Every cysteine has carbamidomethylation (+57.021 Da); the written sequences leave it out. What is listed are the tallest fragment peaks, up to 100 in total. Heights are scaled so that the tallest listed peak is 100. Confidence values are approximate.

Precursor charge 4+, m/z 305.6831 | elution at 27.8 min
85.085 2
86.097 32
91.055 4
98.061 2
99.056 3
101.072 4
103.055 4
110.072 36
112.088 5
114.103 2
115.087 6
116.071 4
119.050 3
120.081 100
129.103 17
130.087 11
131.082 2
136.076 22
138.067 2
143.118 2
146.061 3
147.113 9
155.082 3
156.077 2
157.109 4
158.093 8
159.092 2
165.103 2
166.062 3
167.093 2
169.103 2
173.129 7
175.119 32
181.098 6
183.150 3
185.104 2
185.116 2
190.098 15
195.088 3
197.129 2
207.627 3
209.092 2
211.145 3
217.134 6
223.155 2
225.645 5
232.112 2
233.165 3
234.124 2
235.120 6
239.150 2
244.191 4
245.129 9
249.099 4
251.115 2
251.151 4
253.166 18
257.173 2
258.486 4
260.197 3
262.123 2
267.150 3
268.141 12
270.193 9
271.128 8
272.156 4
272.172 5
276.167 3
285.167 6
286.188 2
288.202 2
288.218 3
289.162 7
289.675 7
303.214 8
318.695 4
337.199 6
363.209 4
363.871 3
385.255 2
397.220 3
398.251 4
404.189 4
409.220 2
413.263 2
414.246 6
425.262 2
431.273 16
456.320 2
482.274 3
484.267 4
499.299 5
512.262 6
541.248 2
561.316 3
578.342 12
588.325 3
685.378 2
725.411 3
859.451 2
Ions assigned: 175.12: y1 | 303.21: y2 | 431.27: y3 | 578.34: y4 | 289.68: y4 2+ | 725.41: y5 | 363.21: y5 2+ | 270.19: b2 | 398.25: b3 | 157.11: y1-H2O | 158.09: y1-NH3 | 286.19: y2-NH3 | 413.26: y3-H2O | 414.25: y3-NH3 | 207.63: y3-NH3 2+ | 561.32: y4-NH3 | 253.17: b2-NH3 | 239.15: b4-H2O 2+ | 217.13: internal-PF-CO | 245.13: internal-PF | 257.17: internal-RQ-CO | 285.17: internal-RQ | 86.10: Imm-L/I | 101.07: Imm-Q | 112.09: Imm-R-NH3 | 120.08: Imm-F
Proposed sequence: LRQPFFQKR
Confidence: confident
PTMs: none | Observed mass: 1218.703 Da | Order not shown by the fragments: L1-R2

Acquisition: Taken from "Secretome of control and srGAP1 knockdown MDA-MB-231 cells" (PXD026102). Origin (species): Homo sapiens. Experimental condition: strain: MDA-MB-231; material: conditioned medium (secretome); health: breast cancer; time: 48 h conditioning. The peptides result from digestion with trypsin. Instrument = Q Exactive HF.